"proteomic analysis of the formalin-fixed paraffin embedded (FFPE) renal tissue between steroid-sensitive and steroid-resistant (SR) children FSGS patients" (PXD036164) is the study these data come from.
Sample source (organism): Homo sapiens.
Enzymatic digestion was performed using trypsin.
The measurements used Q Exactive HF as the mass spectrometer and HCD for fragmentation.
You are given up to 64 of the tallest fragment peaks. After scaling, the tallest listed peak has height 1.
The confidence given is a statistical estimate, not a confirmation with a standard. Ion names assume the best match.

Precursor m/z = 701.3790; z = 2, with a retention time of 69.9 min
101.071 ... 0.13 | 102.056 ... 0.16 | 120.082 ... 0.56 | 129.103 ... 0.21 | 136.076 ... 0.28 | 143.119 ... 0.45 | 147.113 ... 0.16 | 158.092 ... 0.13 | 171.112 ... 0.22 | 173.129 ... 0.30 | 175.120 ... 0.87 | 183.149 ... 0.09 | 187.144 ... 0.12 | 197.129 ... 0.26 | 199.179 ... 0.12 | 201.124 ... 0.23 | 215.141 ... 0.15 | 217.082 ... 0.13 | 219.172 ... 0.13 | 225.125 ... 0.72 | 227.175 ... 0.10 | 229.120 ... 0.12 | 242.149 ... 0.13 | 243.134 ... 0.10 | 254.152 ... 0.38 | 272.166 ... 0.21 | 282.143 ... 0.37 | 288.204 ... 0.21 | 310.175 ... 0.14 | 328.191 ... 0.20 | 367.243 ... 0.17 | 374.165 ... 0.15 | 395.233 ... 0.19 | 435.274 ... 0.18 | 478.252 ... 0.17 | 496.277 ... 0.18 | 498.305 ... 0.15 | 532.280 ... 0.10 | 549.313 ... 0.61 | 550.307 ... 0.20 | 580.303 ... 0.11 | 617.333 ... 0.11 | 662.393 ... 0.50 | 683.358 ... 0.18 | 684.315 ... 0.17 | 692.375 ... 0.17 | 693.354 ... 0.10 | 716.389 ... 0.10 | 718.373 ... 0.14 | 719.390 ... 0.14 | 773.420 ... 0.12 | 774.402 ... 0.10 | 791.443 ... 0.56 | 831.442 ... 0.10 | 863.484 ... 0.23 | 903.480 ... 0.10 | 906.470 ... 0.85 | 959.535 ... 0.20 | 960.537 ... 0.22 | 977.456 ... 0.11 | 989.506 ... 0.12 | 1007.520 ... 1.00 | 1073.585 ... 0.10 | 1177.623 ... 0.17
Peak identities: 175.12 is y1, 288.20 is y2, 435.27 is y3, 549.31 is y4, 662.39 is y5, 791.44 is y6, 906.47 is y7, 1007.52 is y8, 1177.62 is y10, 225.13 is b2, 282.14 is b3, 395.23 is b4, 496.28 is b5, 158.09 is y1-NH3, 532.28 is y4-NH3, 773.42 is y6-H2O, 989.51 is y8-H2O, 580.30 is y10-H2O^2, 197.13 is a2, 254.15 is a3, 692.38 is p-H2O^2, 143.12 is internal GL-CO, 171.11 is internal GL, 187.14 is internal LT-CO, 215.14 is internal LT, 217.08 is internal TD, 243.13 is internal EI, 102.06 is imm(E), 120.08 is imm(F)
Proposed peptides:
* LE[Dehydrated]GLTDEINFLR - probable, 90%
Modified residues: dehydration on E2; Formula: C63H100N16O20; Monoisotopic mass: 1400.7300 Da; Organism: Homo sapiens; Neutral mass: 1400.743 Da